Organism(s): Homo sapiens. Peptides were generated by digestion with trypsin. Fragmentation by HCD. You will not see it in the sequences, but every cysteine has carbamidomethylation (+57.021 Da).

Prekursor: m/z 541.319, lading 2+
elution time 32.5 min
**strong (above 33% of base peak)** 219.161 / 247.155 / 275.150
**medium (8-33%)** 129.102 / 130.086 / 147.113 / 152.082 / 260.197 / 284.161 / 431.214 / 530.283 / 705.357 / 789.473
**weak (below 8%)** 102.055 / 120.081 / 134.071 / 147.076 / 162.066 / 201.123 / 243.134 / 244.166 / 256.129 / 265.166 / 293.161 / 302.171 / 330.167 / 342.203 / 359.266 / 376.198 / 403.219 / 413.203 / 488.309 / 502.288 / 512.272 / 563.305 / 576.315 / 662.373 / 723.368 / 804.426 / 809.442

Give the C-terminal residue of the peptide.
K = lysine.

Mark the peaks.
E immonium at 102.055; y1-H2O at 129.102; y1-NH3 at 130.086; y1 at 147.113; a1 at 152.082; y2 at 260.197; a2 at 265.166; b2-H2O at 275.150; int. ITS-H2O at 284.161; b2 at 293.161; int. ITS at 302.171; int. SLE at 330.167; int. LEV at 342.203; y3 at 359.266; b3-H2O at 376.198; int. TSLE at 431.214; y4 at 488.309; b5-H2O at 576.315; b6-H2O at 705.357; b6 at 723.368; y7 at 789.473; b7-H2O at 804.426

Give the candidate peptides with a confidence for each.
1. (ac)-HITSLEVIK, 99%

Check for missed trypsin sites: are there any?
No, none.